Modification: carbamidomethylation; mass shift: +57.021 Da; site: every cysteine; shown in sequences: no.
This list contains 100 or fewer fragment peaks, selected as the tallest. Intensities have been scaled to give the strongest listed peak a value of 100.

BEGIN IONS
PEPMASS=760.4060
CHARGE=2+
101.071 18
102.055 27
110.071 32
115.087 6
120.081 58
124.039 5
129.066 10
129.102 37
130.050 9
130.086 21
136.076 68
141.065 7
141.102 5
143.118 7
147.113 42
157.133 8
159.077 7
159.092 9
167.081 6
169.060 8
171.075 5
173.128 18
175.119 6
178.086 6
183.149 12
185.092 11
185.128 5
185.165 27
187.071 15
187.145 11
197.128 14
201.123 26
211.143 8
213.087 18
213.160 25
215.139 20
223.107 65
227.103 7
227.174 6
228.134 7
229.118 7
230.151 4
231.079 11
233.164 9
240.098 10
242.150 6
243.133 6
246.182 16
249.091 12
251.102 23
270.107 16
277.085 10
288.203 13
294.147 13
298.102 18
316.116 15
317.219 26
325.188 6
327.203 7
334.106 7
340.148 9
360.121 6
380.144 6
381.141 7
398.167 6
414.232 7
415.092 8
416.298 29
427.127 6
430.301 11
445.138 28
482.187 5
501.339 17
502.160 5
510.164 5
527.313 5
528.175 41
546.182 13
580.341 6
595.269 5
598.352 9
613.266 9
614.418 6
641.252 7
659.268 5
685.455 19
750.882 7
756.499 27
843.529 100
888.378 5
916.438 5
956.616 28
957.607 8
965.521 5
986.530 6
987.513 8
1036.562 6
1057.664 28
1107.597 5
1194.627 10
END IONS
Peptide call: EGEM[+15.9949]TLSAALALAVK (confident, 99%)
Calculated monoisotopic mass: 1518.7963 Da; Backbone bonds with an ion: 13 of 14; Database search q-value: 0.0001; Source protein: Proteasome subunit alpha type (psma4, Q7ZV77); Position in protein: 181-195; Organism: Danio rerio; Precursor neutral mass: 1518.797 Da
Labelled peaks:
| m/z | ion |
|---|---|
| 147.113 | y(1) |
| 246.182 | y(2) |
| 317.219 | y(3) |
| 430.301 | y(4) |
| 501.339 | y(5) |
| 614.418 | y(6) |
| 685.455 | y(7) |
| 756.499 | y(8) |
| 843.529 | y(9) |
| 956.616 | y(10) |
| 1057.664 | y(11) |
| 187.071 | b(2) |
| 316.116 | b(3) |
| 129.102 | y(1)-H2O |
| 130.086 | y(1)-NH3 |
| 169.060 | b(2)-H2O |
| 298.102 | b(3)-H2O |
| 445.138 | b(4)-H2O |
| 546.182 | b(5)-H2O |
| 659.268 | b(6)-H2O |
| 888.378 | b(9)-H2O |
| 102.055 | a(1) |
| 159.077 | a(2) |
| 327.203 | internal-AALA |
| 334.106 | internal-GEM[+15.9949] |

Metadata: The sample derives from Danio rerio. Sample conditions: material: larval heads. Protein cleavage by trypsin. Source instrument: Q Exactive. The software merged each recognised isotope cluster into one peak at charge 1.